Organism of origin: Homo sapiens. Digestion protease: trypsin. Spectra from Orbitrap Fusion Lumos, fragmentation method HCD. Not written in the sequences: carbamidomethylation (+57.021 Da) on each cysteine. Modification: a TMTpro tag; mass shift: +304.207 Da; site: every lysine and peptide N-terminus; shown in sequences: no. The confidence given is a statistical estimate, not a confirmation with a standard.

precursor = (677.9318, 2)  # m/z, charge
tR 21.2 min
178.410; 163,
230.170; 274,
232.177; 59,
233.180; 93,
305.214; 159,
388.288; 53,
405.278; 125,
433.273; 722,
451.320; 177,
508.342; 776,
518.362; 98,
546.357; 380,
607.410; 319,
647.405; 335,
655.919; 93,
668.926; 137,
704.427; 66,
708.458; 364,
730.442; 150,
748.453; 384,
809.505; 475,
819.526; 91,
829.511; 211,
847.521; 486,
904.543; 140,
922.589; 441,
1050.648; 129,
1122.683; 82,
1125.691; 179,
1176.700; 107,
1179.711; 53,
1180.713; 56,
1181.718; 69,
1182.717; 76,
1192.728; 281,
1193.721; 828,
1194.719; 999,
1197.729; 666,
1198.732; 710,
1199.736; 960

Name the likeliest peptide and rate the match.
QLTTVGK
How sure: 99%

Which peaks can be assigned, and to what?
508.342: y2
433.273: b1
847.521: b5
809.505: y5
922.589: y6
748.453: b4
546.357: b2
708.458: y4
647.405: b3
607.410: y3
829.511: b5-H2O
451.320: y1
305.214: cleaved tag
730.442: b4-H2O
904.543: b6
668.926: precursor-H2O^2
405.278: a1
518.362: a2
819.526: a5

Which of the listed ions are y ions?
y1, y2, y3, y4, y5 and y6.

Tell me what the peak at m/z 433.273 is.
Ion b1 is the peak at m/z 433.273: the first residue (Q), charge 1+.

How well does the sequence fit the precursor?
Expected m/z 677.9311; deviation +1.0 ppm.

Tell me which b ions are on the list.
b1, b2, b3, b4, b5 and b6.